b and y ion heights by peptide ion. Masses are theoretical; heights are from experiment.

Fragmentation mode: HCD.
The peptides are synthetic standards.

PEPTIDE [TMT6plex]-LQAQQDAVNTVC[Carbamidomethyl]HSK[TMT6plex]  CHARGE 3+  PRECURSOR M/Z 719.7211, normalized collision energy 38
300.687;19 = y3++ | 343.254;23 = b1 |
376.276;38 = y1 | 380.702;17 = y4++ |
430.237;4 = y5++ | 463.308;100 = y2 |
471.313;50 = b2 | 480.760;3 = y6++ |
537.782;5 = y7++ | 542.350;40 = b3 |
600.367;46 = y3 | 622.835;1 = y9++ |
670.409;51 = b4 | 744.377;3 = y11++ |
760.397;56 = y4 | 798.467;10 = b5 |
859.466;13 = y5 | 913.494;41 = b6 |
960.513;7 = y6 | 984.531;39 = b7 |
1074.556;9 = y7 | 1083.600;14 = b8 |
1197.642;4 = b9 | 1298.690;1 = b10

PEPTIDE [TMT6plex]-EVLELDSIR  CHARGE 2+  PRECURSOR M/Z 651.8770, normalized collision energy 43
175.119;74 = y1 | 288.203;9 = y2 |
359.213;64 = b1 | 375.235;100 = y3 |
458.281;45 = b2 | 490.262;5 = y4 |
571.365;36 = b3 | 603.346;14 = y5 |
700.408;50 = b4 | 732.389;4 = y6 |
813.492;8 = b5 | 845.473;7 = y7 |
928.519;25 = b6 | 944.541;10 = y8 |
1015.551;5 = b7

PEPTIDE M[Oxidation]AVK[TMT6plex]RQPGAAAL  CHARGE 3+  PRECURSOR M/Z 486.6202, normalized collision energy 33
132.102;35 = y1 | 203.139;19 = y2 |
219.080;1 = b2 | 318.148;1 = b3 |
416.257;2 = b5++ | 480.287;6 = b6++ |
557.324;10 = b8++ | 570.856;2 = y9++ |
592.842;55 = b9++ | 620.390;2 = y10++ |
628.361;100 = b10++ | 663.879;47 = b11++

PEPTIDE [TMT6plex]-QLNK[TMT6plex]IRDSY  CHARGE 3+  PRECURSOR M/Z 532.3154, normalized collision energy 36
182.081;31 = y1 | 269.113;11 = y2 |
358.229;42 = b1 | 471.313;39 = b2 |
471.810;100 = b4++ | 528.352;58 = b5++ |
540.241;8 = y4 | 562.817;10 = y7++ |
619.359;27 = y8++ | 653.325;9 = y5 |
707.433;5 = b8++ | 1124.626;5 = y7 |
1237.710;6 = y8

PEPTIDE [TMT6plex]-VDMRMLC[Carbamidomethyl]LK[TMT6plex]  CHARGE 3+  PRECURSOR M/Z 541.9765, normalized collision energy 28
325.199;1 = y3++ | 329.239;3 = b1 |
366.207;6 = b4++ | 376.276;11 = y1 |
431.727;1 = b5++ | 444.266;48 = b2 |
489.360;9 = y2 | 568.285;2 = b7++ |
575.306;2 = b3 | 590.832;100 = y7++ |
624.827;1 = b8++ | 648.345;4 = y8++ |
649.390;12 = y3 | 762.474;4 = y4 |
893.515;4 = y5

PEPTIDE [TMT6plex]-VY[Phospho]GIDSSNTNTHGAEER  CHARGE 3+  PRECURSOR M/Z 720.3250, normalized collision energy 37
175.119;46 = y1 | 304.162;63 = y2 |
329.239;19 = b1 | 349.664;36 = y6++ |
400.188;10 = y7++ | 433.204;10 = y3 |
457.210;5 = y8++ | 504.241;15 = y4 |
507.734;9 = y9++ | 561.263;100 = y5 |
564.755;4 = y10++ | 572.268;15 = b2 |
629.290;31 = b3 | 698.322;59 = y6 |
709.301;19 = y13++ | 742.374;45 = b4 |
799.369;33 = y7 | 857.401;63 = b5 |
913.412;29 = y8 | 944.433;14 = b6 |
1014.460;24 = y9 | 1031.465;4 = b7 |
1128.503;10 = y10 | 1145.508;9 = b8

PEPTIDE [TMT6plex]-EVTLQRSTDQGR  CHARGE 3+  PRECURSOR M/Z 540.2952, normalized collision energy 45
175.119;93 = y1 | 232.140;14 = y2 |
359.213;52 = b1 | 360.199;100 = y3 |
458.281;58 = b2 | 475.226;9 = y4 |
559.329;69 = b3 | 572.830;5 = b8++ |
576.274;11 = y5 | 630.343;27 = b9++ |
630.836;22 = y11++ | 663.306;29 = y6 |
672.413;19 = b4 | 800.472;5 = b5

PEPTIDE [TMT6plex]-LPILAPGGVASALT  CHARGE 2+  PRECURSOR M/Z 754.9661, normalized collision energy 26
233.150;7 = y2 | 343.254;9 = b1 |
391.219;2 = y4 | 462.256;2 = y5 |
553.391;6 = b3 | 666.475;14 = b4 |
737.512;100 = b5 | 772.420;13 = y9 |
843.457;2 = y10 | 891.586;2 = b7 |
948.608;14 = b8 | 1047.676;9 = b9 |
1118.714;7 = b10 | 1166.678;1 = y13 |
1205.745;5 = b11 | 1276.783;8 = b12

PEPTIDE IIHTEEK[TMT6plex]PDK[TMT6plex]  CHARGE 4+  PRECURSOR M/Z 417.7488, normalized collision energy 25
227.175;2 = b2 | 294.681;100 = y3++ |
297.666;3 = b5++ | 360.880;21 = b7+++ |
362.187;13 = b6++ | 364.234;11 = b3 |
376.276;33 = y1 | 473.310;11 = y4++ |
481.273;6 = y8+++ | 491.303;45 = y2 |
518.968;12 = y9+++ | 537.832;4 = y5++ |
540.816;61 = b7++ | 588.355;61 = y3 |
594.325;7 = b5 | 602.353;4 = y6++ |
652.877;10 = y7++ | 723.367;4 = b6

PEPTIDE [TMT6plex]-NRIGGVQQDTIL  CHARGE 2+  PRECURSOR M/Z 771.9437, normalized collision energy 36
245.186;3 = y2 | 344.213;1 = b1 |
413.758;1 = b6++ | 477.788;7 = b7++ |
500.314;3 = b2 | 541.817;9 = b8++ |
599.331;100 = b9++ | 649.854;39 = b10++ |
706.396;9 = b11++ | 727.441;1 = b5 |
826.510;2 = b6 | 954.568;3 = b7 |
1082.627;1 = b8 | 1197.654;6 = b9 |
1298.701;2 = b10

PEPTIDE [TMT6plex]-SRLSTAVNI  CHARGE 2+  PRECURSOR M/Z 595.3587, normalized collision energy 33
132.102;6 = y1 | 246.145;32 = y2 |
317.202;1 = b1 | 337.213;2 = b4++ |
345.213;3 = y3 | 387.737;5 = b5++ |
423.256;23 = b6++ | 472.790;50 = b7++ |
529.811;100 = b8++ | 774.467;1 = b5 |
845.504;10 = b6 | 944.573;16 = b7 |
1058.616;5 = b8

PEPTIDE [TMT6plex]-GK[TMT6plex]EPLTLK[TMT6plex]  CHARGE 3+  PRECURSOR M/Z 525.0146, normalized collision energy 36
322.728;7 = b2++ | 376.276;39 = y1 |
387.250;100 = b3++ | 435.776;14 = b4++ |
489.360;25 = y2 | 492.318;39 = b5++ |
542.842;21 = b6++ | 590.407;43 = y3 |
599.384;14 = b7++ | 643.926;4 = y7++ |
703.492;7 = y4 | 773.492;11 = b3 |
800.544;64 = y5 | 929.587;7 = y6 |
983.629;4 = b5

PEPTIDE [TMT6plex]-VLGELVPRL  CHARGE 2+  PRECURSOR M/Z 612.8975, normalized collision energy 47
288.203;2 = y2 | 329.239;43 = b1 |
385.256;24 = y3 | 442.323;17 = b2 |
484.324;23 = y4 | 499.344;22 = b3 |
547.350;1 = b8++ | 597.408;11 = y5 |
628.387;100 = b4 | 726.451;2 = y6 |
741.471;30 = b5 | 783.472;18 = y7 |
840.539;5 = b6 | 896.556;7 = y8